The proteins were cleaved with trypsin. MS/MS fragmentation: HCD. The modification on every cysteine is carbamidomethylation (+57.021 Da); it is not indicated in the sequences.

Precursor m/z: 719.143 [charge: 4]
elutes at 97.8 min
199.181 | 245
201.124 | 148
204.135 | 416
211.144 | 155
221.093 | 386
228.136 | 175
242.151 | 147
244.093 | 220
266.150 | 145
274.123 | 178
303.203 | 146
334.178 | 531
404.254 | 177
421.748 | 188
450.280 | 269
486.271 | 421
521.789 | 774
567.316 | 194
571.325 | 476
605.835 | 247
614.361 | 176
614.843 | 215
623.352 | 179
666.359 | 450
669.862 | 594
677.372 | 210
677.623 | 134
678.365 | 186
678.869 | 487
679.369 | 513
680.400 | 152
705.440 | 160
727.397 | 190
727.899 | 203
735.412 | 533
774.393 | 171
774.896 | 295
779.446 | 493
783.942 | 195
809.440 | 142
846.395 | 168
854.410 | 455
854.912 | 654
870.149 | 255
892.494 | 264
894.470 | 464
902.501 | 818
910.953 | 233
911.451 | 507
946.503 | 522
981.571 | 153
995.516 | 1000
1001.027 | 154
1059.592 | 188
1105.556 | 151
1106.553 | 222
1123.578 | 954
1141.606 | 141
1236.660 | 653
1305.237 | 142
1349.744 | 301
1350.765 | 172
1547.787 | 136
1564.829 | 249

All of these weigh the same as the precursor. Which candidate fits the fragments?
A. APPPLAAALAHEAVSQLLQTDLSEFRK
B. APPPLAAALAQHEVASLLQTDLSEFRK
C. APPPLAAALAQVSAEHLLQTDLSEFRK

A fits best. For the b and y ions, the match counts are 14 for A, 12 for B and 12 for C.

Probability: 99%
Fragment ions: 266.15 is b3 | 450.28 is y3 | 605.84 is b13^2 | 666.36 is y5 | 779.45 is y6 | 870.15 is y24^3 | 894.47 is y7 | 902.50 is y25^3 | 995.52 is y8 | 1001.03 is y17^2 | 1105.56 is y9-18 | 1106.55 is y9-17 | 1123.58 is y9 | 1236.66 is y10 | 1349.74 is y11 | 1564.83 is y13
Apparently also in the isolation window: YGIICMEDLIHEIYTVGK, charge 3, m/z 718.69; its peaks: 204.14 is y2 | 221.09 is b2 | 303.20 is y3 | 334.18 is b3 | 404.25 is y4 | 567.32 is y5 | 680.40 is y6 | 809.44 is y7 | 946.50 is y8 | 1059.59 is y9 | 1547.79 is y13